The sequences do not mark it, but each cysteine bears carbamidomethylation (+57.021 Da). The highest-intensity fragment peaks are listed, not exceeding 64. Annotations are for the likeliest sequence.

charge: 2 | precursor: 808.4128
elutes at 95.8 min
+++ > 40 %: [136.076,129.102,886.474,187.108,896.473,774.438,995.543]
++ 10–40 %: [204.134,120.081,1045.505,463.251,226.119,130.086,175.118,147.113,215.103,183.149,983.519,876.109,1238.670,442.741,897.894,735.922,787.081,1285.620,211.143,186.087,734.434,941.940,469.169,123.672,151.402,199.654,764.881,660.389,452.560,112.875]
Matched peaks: y1-H2O at 129.10, y1-NH3 at 130.09, immonium Y at 136.08, y1 at 147.11, a2 at 187.11, y2 at 204.13, b2 at 215.10, y8 at 896.47, y9 at 995.54, y11 at 1238.67
Proposed sequence: DVYDKVEYLSSLGK, highly likely
Mods: none; Molecular formula: C73H114N16O25; Calculated mass: 1614.8141 Da; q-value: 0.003; From protein: Flotillin (LOC127363465, A0A8P4KI06); Location: 201-214

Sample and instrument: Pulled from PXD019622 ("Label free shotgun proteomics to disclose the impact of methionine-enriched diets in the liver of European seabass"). The sample originates from Dicentrarchus labrax. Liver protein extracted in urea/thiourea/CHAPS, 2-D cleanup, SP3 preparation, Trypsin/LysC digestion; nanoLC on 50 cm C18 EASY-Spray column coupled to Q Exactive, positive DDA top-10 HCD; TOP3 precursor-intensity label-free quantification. Recorded for this sample: material: liver; time: 85 days of feeding. Digestion protease: trypsin. Recorded on Q Exactive.